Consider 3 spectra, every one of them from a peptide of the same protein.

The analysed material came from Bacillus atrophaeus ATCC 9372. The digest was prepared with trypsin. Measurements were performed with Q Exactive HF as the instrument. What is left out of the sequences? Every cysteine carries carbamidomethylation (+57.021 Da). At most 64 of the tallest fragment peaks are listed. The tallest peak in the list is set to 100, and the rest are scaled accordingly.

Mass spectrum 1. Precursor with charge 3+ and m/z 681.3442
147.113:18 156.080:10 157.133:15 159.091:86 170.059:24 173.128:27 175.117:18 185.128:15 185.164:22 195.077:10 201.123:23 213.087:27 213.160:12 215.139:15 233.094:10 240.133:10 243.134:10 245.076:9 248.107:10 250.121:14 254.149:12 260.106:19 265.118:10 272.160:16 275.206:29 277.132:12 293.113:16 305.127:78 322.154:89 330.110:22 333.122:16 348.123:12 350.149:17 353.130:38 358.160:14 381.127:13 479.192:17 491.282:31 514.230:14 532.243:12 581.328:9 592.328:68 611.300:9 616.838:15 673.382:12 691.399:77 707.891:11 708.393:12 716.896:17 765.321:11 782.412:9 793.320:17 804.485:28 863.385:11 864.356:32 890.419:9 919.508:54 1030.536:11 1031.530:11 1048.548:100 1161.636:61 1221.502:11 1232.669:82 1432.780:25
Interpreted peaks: y1 +K at 147.113, y2 +K at 275.206, y4 +SE at 491.282, y5 +T at 592.328, y6 +V at 691.399, y7 +I at 804.485, y8 +D at 919.508, y9 +E at 1048.548, y10 +I at 1161.636, y11 +A at 1232.669, y11++ at 616.838, y12++ +I at 673.382, y13 +S at 1432.780, y13++ at 716.896, y14++ +M at 782.412, b2 +WY at 350.149, b3 +E at 479.192, y9-H2O at 1030.536, y9-NH3 at 1031.530, y13-H2O++ at 707.891, a2 at 322.154, int IA-CO at 157.133, int SI-CO at 173.128, int IA at 185.128, int IV-CO at 185.164, int SI at 201.123, int IV at 213.160, int IE-CO at 215.139, int IE at 243.134, int ED at 245.076, int SIA-H2O at 254.149, int YE-CO at 265.118, int SIA at 272.160, int YE at 293.113, int EMS-H2O at 330.110, int EMS at 348.123, int IED at 358.160, immonium W at 159.091, y13-H2O++ M+1 at 708.393
Proposed peptide: WYEMSIAIEDIVTSEKK
Probability correct: 0.99

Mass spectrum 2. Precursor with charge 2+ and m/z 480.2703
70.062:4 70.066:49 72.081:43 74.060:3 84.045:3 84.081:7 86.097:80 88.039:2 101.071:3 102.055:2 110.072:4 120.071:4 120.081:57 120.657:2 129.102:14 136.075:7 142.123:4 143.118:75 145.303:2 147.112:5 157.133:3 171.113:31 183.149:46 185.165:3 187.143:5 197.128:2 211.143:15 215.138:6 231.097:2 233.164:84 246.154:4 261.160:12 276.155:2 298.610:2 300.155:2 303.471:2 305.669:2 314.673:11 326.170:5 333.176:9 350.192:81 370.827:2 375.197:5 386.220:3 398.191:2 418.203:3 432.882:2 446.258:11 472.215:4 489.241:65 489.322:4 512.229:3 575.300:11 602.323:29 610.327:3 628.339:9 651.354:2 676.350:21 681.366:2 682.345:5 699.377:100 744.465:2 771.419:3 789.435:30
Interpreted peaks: y2 +RA at 246.154, y3 +E at 375.197, y4 +N at 489.241, y5 +I at 602.323, y6 +P at 699.377, y6++ at 350.192, b2 +FI at 261.160, y4-NH3 at 472.215, y6-H2O at 681.366, y6-NH3 at 682.345, a2 at 233.164, int IP-CO at 183.149, int IP at 211.143, int PINER at 610.327, immonium P at 70.066, immonium E-H2O at 84.045, immonium L/I at 86.097, immonium E at 102.055, immonium F at 120.081
Proposed peptide: FIPINERA
Probability correct: 0.99

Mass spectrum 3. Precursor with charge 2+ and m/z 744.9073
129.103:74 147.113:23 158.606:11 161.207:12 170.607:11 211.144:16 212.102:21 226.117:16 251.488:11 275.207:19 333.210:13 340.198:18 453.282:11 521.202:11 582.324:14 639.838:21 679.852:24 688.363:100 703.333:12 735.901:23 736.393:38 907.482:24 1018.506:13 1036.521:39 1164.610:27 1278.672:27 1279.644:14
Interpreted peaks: y1 +K at 147.113, y2 +K at 275.207, y7 at 907.482, y8 +E at 1036.521, y9 +K at 1164.610, y10 +N at 1278.672, y10++ at 639.838, y11++ +P at 688.363, b2 +LP at 211.144, b4 +NK at 453.282, b5 +E at 582.324, y1-H2O at 129.103, y8-H2O at 1018.506, y11-NH3++ at 679.852, prec-H2O++ at 735.901, prec-NH3++ at 736.393, int PN at 212.102, int PNK at 340.198
Proposed peptide: LPNKEELNEFKK
Probability correct: 0.99

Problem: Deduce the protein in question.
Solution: Citrate synthase (BATR1942_12355, A0ABM5LZZ4).

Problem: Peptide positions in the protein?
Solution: LPNKEELNEFKK (53-64), WYEMSIAIEDIVTSEKK (286-302), FIPINERA (365-372).

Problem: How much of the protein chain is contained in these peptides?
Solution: A total of 37 of 372 residues (10%).